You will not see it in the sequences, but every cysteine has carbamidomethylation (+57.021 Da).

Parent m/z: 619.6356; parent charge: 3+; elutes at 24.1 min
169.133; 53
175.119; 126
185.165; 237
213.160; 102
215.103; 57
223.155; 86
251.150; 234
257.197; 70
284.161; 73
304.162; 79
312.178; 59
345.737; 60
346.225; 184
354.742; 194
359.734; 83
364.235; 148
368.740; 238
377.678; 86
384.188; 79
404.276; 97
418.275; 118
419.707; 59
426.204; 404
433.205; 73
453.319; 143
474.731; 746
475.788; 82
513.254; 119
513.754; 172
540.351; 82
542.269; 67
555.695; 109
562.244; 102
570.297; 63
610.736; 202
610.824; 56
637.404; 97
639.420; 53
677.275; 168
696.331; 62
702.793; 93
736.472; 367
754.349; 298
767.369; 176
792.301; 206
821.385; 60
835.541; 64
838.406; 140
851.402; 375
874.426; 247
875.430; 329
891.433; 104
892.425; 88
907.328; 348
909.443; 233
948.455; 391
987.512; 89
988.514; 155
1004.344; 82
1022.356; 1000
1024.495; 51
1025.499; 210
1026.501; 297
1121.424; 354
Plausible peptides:
#1 KKPVPSVVDDDDEEER (prob. 0.99)
Modified residues: none; Elemental formula: C77H125N21O32; Precursor mass error: +2.7 ppm; Matched intensity: 36%; Cleavages seen: 12 of 15; Stretches of unproven order: P3-V4, P5-S6
Assigned peaks: 175.119 [y_1], 257.197 [b_2], 284.161 [int VPS], 304.162 [y_2], 359.734 [b_7-18^2], 368.740 [b_7^2], 418.275 [b_8^2], 433.205 [y_3], 453.319 [b_4], 475.788 [b_9^2], 562.244 [y_4], 637.404 [b_6], 677.275 [y_5], 702.793 [y_12^2], 736.472 [b_7], 792.301 [y_6], 835.541 [b_8], 907.328 [y_7], 1004.344 [y_8-18], 1022.356 [y_8], 1121.424 [y_9]

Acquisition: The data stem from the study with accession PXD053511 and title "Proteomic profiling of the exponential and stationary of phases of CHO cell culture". The origin of the sample is Cricetulus griseus. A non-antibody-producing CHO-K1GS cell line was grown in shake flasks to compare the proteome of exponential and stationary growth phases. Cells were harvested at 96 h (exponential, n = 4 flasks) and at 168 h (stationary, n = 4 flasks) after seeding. Recorded for this sample: strain: CHO-K1GS (non-antibody producing); material: cell pellet; medium: CD FortiCHO with 4 mM L-glutamine; treatment: cycloheximide before harvest; dose: 100 µg/ml for 5 min; time: 96 h (exponential phase). The protease here was trypsin. Precursors were fragmented using HCD; instrument: Orbitrap Eclipse.